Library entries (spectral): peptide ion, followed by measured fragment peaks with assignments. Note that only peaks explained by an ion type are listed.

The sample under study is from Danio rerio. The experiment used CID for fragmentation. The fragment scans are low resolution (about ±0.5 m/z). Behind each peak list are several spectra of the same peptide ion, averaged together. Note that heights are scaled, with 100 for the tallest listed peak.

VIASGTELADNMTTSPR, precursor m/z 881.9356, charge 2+
272.20 40 = y2
359.20 100 = y3
460.20 45 = y4
561.40 65 = y5
562.40 29 = y5 isotope
658.20 29 = b7
692.40 38 = y6
740.40 28 = y14 2+
806.40 50 = y7
824.60 31 = b9-H2O
842.60 39 = b9
873.00 87 = p-H2O 2+
921.40 96 = y8
922.40 37 = y8 isotope
957.60 35 = b10
992.60 57 = y9
993.60 36 = y9 isotope
1105.60 43 = y10
1185.60 34 = b12-NH3
1286.60 32 = b13-NH3
1386.80 37 = b14-H2O
1404.60 69 = b14
1473.80 30 = b15-H2O
1491.60 31 = b15
Match probability: 0.99

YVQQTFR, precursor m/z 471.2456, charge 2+
175.00 4 = y1
235.00 50 = a2
322.20 16 = y2
331.20 34 = y5-H2O 2+
340.20 16 = y5 2+
391.20 11 = b3
423.20 14 = y3
462.20 31 = p-H2O 2+
533.40 4 = y4-H2O
551.40 27 = y4
552.40 9 = y4 isotope
620.20 5 = b5
661.40 7 = y5-H2O
662.40 9 = y5-NH3
663.40 4 = y5-NH3 isotope
679.40 100 = y5
680.40 34 = y5 isotope
Match probability: 0.99

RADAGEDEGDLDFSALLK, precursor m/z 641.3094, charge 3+
260.20 20 = y2
422.80 18 = b8 2+
444.40 48 = y4
451.20 15 = b9 2+
508.80 49 = b10 2+
531.40 24 = y5
556.40 28 = b11-H2O 2+
565.20 97 = b11 2+
600.20 27 = b6
613.80 26 = b12-H2O 2+
622.80 93 = b12 2+
635.40 80 = p-H2O 3+
678.40 70 = y6
687.20 14 = b13-H2O 2+ or a7
696.40 41 = b13 2+
715.20 25 = b7
731.20 27 = b14-H2O 2+ or b14-NH3 2+
766.80 23 = b15-NH3 2+ or b15-H2O 2+
775.40 31 = b15 2+ or y7-H2O
793.60 100 = y7
832.00 62 = b16 2+
844.40 19 = b8
906.60 23 = y8
1016.40 33 = b10
1078.60 16 = y10
Match probability: 0.99

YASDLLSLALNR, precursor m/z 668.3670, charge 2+
289.20 27 = y2
402.40 69 = y3
473.40 100 = y4
474.20 32 = y4 isotope
550.00 36 = b5
586.40 50 = y5
659.00 75 = p-H2O 2+
663.20 38 = b6
673.60 28 = y6
786.60 66 = y7
787.40 20 = y7 isotope
845.40 19 = b8-H2O
863.40 36 = b8
916.60 28 = b9-H2O
934.40 33 = b9
935.60 24 = b9 isotope
1101.80 32 = y10
Match probability: 0.99

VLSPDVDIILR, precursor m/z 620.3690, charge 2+
300.20 20 = b3
401.40 13 = y3
470.80 44 = y8 2+
496.40 14 = y4-H2O
505.40 66 = y9-H2O 2+
514.40 100 = y4
629.40 16 = y5
728.60 12 = y6
843.60 12 = y7
940.60 57 = y8
941.60 29 = y8 isotope
1027.60 60 = y9
1028.60 28 = y9 isotope
Match probability: 0.99

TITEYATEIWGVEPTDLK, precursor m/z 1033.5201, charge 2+
555.40 9 = y5-H2O
573.40 59 = y5
661.40 9 = b6-H2O
684.40 35 = y6-H2O
702.40 100 = y6
801.40 14 = y7
858.60 70 = y8
891.40 10 = b8-H2O
1022.60 9 = b9
1024.60 12 = p-H2O 2+
1044.60 29 = y9
1190.60 21 = b10-H2O
1208.60 24 = b10
1247.60 10 = b11-H2O
1265.60 7 = b11
1364.80 43 = b12
1387.80 8 = y12
1458.80 7 = y13
1493.80 25 = b13
Match probability: 0.99